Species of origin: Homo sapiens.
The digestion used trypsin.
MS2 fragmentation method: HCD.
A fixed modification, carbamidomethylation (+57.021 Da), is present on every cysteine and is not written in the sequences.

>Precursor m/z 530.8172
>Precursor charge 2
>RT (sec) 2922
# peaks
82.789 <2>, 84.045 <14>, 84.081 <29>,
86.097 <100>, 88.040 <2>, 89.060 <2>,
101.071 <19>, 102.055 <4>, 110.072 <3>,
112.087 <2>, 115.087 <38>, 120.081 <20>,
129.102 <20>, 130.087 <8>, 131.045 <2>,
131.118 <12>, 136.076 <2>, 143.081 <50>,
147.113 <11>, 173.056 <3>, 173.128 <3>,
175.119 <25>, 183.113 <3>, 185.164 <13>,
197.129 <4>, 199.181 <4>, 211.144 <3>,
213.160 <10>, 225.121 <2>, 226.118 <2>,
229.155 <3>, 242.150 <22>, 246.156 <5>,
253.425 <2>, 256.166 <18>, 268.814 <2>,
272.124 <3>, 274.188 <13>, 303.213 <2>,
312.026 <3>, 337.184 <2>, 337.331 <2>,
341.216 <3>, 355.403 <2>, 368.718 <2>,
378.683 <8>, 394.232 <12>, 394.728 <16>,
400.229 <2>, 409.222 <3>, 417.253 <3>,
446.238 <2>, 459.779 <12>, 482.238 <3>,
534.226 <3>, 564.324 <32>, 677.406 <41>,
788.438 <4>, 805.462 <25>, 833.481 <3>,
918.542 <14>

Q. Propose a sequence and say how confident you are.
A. [Carbamyl]-VLQIFNKR
Match confidence: 0.99

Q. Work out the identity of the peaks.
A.
84.045,Imm-Q-NH3
84.081,Imm-K-NH3
86.097,Imm-L/I
101.071,Imm-Q
112.087,Imm-R-NH3
115.087,a1
120.081,Imm-F
143.081,b1
175.119,y1
242.150,internal LQ
256.166,b2
303.213,y2
394.728,y6-NH3++
400.229,y3-NH3
417.253,y3
459.779,y7++
564.324,y4
677.406,y5
788.438,y6-NH3
805.462,y6
918.542,y7

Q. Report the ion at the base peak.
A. Identity of m/z 86.097: Imm-L/I - the immonium ion of leucine or isoleucine.

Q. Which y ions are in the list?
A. y1, y2, y3, y4, y5, y6 and y7.

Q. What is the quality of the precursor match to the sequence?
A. Referenced to the computed m/z of 530.8167, the error is +0.9 ppm.